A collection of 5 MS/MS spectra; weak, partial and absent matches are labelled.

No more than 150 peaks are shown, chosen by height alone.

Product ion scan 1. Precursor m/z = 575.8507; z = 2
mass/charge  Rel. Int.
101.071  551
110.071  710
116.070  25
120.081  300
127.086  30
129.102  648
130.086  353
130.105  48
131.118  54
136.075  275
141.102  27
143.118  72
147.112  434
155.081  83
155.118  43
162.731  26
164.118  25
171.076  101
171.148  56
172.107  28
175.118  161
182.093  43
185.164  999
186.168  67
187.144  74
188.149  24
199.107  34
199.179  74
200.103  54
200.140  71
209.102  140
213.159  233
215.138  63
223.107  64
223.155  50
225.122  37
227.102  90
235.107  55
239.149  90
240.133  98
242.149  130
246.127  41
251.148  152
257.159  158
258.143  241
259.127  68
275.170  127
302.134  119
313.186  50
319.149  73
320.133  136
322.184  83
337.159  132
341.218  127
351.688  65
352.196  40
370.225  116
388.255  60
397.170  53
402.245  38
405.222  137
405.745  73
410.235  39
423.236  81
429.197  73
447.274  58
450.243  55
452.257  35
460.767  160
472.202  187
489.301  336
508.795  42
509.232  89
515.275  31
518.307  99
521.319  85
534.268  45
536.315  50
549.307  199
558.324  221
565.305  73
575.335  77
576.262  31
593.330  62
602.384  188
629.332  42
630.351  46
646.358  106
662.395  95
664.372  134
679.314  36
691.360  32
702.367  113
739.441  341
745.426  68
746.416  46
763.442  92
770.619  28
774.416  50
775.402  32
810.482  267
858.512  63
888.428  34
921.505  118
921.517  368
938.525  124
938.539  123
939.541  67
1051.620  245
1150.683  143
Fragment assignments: no ion series assigned
Candidate sequences: unidentified

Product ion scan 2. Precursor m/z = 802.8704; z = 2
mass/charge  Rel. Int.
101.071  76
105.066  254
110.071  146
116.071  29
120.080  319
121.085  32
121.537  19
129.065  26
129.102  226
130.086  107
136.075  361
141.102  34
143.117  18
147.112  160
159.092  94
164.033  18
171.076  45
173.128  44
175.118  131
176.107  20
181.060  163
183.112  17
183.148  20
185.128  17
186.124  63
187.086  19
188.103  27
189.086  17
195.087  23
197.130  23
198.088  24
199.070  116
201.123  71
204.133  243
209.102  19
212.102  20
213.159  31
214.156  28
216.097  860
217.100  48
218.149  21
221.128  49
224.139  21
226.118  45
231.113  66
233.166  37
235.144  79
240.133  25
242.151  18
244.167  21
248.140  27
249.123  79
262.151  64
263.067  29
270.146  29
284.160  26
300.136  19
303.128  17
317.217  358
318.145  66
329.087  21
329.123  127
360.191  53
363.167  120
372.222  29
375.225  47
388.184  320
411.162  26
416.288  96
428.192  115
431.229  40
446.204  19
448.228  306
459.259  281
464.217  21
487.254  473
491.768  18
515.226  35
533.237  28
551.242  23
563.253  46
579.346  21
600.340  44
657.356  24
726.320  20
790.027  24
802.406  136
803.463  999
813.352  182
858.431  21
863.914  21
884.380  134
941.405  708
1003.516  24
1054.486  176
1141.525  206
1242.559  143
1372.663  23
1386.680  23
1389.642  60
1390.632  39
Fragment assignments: no ion series assigned
Candidate sequences: unidentified

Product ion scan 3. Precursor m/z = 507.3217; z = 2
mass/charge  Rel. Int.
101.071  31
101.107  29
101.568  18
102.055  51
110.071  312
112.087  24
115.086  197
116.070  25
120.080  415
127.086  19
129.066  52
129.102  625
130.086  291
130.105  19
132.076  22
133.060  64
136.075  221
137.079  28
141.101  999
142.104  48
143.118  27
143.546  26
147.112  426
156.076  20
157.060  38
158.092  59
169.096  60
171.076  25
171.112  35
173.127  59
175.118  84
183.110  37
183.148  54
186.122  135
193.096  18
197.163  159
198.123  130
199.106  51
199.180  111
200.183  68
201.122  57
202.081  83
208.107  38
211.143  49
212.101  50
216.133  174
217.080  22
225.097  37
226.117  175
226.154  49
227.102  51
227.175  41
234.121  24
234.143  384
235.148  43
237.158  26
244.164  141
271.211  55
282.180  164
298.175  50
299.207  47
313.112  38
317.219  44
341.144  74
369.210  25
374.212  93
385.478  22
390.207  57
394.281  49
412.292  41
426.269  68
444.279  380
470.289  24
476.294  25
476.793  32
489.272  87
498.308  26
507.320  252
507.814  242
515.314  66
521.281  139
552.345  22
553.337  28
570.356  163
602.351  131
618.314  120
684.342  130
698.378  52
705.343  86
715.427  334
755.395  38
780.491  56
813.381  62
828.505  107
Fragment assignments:
101.107: imm. K
129.102: y1-H2O
130.086: y1-NH3
130.105: y1-H2O isotope
147.112: y1
169.096: b2-NH3
186.122: b2
216.133: y2-H2O
234.143: y2
235.148: y2 isotope
271.211: a3
282.180: b3-NH3
299.207: b3
369.210: int(PGIT)
394.281: b4-H2O
412.292: b4
470.289: y9-NH3 2+
498.308: prec-H2O 2+
507.320: prec 2+
602.351: y6
715.427: y7
780.491: b8
828.505: y8
Candidate sequences:
1. GKLLPGITSK, uncertain

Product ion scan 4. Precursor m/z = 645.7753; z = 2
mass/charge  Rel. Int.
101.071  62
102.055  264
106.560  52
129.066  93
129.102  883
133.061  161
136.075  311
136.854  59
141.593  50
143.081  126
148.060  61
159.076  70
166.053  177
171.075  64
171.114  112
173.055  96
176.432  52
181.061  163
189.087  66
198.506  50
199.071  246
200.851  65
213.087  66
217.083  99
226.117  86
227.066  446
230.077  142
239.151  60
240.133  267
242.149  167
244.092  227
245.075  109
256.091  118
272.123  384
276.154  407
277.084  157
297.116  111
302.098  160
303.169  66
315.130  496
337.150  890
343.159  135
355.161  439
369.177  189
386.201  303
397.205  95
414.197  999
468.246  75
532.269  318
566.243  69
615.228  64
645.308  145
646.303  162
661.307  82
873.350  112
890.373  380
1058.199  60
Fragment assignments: no ion series assigned
Candidate sequences: not identified

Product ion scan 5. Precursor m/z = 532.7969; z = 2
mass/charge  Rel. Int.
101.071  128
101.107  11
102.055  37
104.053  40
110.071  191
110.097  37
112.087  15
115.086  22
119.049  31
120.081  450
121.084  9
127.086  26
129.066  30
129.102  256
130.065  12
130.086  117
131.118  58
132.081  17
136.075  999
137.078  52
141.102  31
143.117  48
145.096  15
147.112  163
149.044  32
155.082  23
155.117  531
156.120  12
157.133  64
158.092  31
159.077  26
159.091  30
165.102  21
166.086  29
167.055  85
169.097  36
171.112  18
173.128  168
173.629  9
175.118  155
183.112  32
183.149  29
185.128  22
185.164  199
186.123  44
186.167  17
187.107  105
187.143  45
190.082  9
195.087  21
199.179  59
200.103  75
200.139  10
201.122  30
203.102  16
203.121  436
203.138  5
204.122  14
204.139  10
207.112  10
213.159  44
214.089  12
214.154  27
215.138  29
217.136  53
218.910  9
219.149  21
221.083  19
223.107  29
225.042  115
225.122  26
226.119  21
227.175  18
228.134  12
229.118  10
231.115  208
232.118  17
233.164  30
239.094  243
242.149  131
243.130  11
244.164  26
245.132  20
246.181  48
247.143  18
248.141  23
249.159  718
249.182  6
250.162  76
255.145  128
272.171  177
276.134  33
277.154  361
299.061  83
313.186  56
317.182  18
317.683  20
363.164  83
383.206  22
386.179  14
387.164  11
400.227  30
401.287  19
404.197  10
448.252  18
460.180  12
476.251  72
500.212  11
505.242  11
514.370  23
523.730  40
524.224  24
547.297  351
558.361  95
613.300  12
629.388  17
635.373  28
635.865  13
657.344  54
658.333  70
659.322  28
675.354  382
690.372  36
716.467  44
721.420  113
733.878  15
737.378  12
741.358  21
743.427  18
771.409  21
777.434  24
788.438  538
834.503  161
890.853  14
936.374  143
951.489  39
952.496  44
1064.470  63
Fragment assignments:
101.071: imm. Q
112.087: imm. R-NH3
120.081: imm. F
121.084: imm. F isotope
136.075: imm. Y
137.078: imm. Y isotope
158.092: y1-NH3
175.118: y1
214.154: int(LQ-CO)
226.119: int(QP)
242.149: int(LQ)
248.141: int(QF-CO)
249.159: a2
250.162: a2 isotope
255.145: y2-NH3
272.171: y2
276.134: int(QF)
277.154: b2
383.206: y3-NH3
400.227: y3
476.251: y7 2+
547.297: y4
658.333: y5-NH3
675.354: y5
771.409: y6-NH3
788.438: y6
Candidate sequences:
1. LYLQFQPR, secure

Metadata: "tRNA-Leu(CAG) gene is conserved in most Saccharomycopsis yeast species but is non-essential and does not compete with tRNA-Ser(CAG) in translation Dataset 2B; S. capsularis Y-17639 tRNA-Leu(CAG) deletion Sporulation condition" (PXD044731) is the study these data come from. The sample is from Saccharomycopsis capsularis. Peptides were generated by digestion with trypsin. Acquisition was done on Q Exactive. The software merged each recognised isotope cluster into one peak at charge 1.